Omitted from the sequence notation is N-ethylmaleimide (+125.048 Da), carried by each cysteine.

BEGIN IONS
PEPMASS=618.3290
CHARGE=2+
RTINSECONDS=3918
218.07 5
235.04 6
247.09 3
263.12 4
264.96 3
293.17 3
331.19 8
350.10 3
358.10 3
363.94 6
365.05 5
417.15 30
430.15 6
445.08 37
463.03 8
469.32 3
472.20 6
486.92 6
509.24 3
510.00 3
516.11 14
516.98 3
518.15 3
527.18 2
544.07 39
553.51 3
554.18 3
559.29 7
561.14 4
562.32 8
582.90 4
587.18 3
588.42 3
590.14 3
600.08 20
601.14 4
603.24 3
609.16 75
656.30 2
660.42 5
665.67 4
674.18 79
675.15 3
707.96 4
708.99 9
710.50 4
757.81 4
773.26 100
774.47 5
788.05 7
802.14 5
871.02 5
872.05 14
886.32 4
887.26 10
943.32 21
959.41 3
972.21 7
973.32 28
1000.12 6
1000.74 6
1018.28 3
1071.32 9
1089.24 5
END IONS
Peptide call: EYGLVDEVIAK
Reliability: 99%
Chemical formula: C56H90N12O19
Theoretical neutral mass: 1234.6445 Da
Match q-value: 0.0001
Observed mass: 1234.643 Da
Order not shown by the fragments: E1-Y2, A10-K11
Fragment annotation: y2 at 218.07, a2 at 264.96, y3 at 331.19, b3 at 350.10, y4 at 430.15, b4-H2O at 445.08, b4 at 463.03, b5-H2O at 544.07, y5 at 559.29, b5 at 562.32, p-H2O(2+) at 609.16, y6-H2O at 656.30, y6 at 674.18, y6 13C at 675.15, y7 at 773.26, y8 at 886.32, b8-H2O at 887.26, y9 at 943.32, b9 at 1018.28, b10-H2O at 1071.32

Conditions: Enzymatic digestion was performed using trypsin. The mass spectrometer used was Orbitrap Fusion Lumos, with CID as the fragmentation method. Fragment tolerance: 0.5 m/z.